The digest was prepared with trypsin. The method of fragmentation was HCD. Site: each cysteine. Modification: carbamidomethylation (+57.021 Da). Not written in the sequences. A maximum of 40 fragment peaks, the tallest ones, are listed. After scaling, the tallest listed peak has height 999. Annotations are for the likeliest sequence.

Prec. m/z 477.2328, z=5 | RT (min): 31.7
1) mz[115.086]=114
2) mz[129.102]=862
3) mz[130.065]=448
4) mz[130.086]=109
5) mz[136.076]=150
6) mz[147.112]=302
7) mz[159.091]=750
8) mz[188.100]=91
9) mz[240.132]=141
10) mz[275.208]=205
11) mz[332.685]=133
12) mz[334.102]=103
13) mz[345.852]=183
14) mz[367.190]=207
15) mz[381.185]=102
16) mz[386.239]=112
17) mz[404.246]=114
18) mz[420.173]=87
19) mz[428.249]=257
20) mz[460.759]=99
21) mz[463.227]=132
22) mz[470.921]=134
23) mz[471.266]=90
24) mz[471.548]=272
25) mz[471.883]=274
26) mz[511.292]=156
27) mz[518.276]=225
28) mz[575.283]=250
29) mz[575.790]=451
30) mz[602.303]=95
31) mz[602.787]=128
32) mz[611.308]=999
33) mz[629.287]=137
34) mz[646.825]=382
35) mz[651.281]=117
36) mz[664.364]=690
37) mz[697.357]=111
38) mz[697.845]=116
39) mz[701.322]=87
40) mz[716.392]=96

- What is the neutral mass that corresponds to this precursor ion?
  First m/z − 1.00728, then × 5: 2381.128 Da.

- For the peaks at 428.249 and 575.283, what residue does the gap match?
  Gap of 147.034 observed, consistent with residue mass 147.035 for methionine (M) with oxidation.

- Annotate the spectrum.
  147.112 [y1], 275.208 [y2], 404.246 [y3], 664.364 [y5], 332.685 [y5++], 460.759 [y7++], 518.276 [y8++], 345.852 [y8+++], 575.790 [y9++], 611.308 [y10++], 646.825 [y11++], 697.357 [y12++], 428.249 [b4], 575.283 [b5], 381.185 [b6++], 129.102 [y1-H2O], 130.086 [y1-NH3], 386.239 [y3-H2O], 602.303 [y10-H2O++], 602.787 [y10-NH3++], 136.076 [imm. Y], 159.091 [imm. W]

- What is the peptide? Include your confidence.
  KLGEM(+15.99)WNNTAADDKQPYEKK, probability 99%

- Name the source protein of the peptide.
  High mobility group protein B1 (HMGB1, P09429), residues 128 to 147.